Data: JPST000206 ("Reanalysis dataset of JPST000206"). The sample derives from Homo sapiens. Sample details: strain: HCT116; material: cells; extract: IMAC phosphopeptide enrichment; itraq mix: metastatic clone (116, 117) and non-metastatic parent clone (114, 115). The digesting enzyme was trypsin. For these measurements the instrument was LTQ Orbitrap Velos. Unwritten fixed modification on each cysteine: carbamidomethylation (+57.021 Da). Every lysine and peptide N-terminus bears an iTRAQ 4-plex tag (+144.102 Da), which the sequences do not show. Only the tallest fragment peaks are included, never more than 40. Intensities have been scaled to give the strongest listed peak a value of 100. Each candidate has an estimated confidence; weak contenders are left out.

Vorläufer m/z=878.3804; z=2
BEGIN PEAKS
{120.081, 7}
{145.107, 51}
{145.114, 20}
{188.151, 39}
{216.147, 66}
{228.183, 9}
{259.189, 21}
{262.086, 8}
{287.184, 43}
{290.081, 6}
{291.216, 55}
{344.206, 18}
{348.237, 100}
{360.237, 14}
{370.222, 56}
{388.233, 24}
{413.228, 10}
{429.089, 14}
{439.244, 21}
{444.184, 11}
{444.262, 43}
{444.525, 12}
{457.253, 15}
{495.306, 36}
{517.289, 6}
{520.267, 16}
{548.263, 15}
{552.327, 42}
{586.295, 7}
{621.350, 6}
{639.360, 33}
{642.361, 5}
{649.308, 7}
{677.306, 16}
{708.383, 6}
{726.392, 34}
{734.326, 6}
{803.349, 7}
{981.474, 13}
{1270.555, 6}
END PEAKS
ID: AATCEGS[+79.9663]ESSGFGK (0.90); or AATCEGSES[+79.9663]SGFGK (0.05)
Too few site-determining ions to place the modification firmly.
Modifications: phosphorylation on S7 | Formula: C63[13C]6H111N18[15N]2O29PS | Error: +2.1 ppm | Share of listed intensity explained: 74% | Backbone bonds with an ion: 12 of 13 | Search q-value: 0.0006 | Neutral mass: 1754.746 Da
What each peak is (best match):
BEGIN PEAKS
{120.081, 7} "F immonium"
{145.107, 51} "?"
{145.114, 20} "?"
{188.151, 39} "a1+"
{216.147, 66} "b1+"
{228.183, 9} "?"
{259.189, 21} "a2+"
{262.086, 8} "internal-TC"
{287.184, 43} "b2+"
{290.081, 6} "internal-CE"
{291.216, 55} "y1+"
{344.206, 18} "?"
{348.237, 100} "y2+"
{360.237, 14} "a3+"
{370.222, 56} "b3-H2O+"
{388.233, 24} "b3+"
{413.228, 10} "?"
{429.089, 14} "?"
{439.244, 21} "?"
{444.184, 11} "?"
{444.262, 43} "?"
{444.525, 12} "?"
{457.253, 15} "?"
{495.306, 36} "y3+"
{517.289, 6} "?"
{520.267, 16} "a4+"
{548.263, 15} "b4+"
{552.327, 42} "y4+"
{586.295, 7} "?"
{621.350, 6} "y5-H2O+"
{639.360, 33} "y5+"
{642.361, 5} "?"
{649.308, 7} "a5+"
{677.306, 16} "b5+"
{708.383, 6} "y6-H2O+"
{726.392, 34} "y6+"
{734.326, 6} "b6+"
{803.349, 7} "b7-H3PO4+"
{981.474, 13} "y9-H3PO4+"
{1270.555, 6} "y11-H3PO4+"
END PEAKS